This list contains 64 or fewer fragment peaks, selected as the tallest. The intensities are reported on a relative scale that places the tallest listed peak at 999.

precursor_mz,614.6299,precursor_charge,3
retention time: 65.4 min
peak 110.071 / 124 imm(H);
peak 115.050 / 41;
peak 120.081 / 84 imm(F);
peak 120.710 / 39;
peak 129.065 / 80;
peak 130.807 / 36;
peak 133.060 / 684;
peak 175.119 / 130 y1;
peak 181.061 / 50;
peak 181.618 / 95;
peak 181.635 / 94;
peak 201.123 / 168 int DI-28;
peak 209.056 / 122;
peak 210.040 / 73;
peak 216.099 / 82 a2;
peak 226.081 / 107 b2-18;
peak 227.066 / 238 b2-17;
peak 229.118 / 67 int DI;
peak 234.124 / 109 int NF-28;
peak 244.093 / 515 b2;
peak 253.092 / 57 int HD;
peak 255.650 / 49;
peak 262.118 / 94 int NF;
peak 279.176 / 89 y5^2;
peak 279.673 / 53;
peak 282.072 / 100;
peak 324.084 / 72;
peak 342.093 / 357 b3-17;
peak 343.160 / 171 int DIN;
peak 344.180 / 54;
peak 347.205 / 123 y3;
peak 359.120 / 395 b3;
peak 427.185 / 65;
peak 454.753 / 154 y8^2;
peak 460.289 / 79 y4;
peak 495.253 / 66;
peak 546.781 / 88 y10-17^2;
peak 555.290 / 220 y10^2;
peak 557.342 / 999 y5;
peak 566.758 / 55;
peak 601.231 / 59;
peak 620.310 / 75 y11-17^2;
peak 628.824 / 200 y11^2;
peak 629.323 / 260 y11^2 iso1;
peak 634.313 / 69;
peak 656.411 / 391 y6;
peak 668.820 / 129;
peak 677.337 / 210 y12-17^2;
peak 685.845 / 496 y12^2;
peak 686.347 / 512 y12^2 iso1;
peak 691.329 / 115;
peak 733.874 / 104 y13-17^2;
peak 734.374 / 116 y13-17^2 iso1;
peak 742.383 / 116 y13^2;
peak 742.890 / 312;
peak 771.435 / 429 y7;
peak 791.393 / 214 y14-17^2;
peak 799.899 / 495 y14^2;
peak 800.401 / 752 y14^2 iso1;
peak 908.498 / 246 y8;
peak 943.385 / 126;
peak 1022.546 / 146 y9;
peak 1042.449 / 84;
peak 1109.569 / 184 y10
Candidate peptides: {"DQDINFSNHDVPLTAR": "firm, 99%"}
Share of listed intensity explained: 78%
Backbone bonds with an ion: 13 of 15
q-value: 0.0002

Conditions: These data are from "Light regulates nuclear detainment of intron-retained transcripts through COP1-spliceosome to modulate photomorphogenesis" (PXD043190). The biological source of the sample is Arabidopsis thaliana. Protein digestion was performed with trypsin. Instrument and fragmentation method: Orbitrap Fusion, HCD.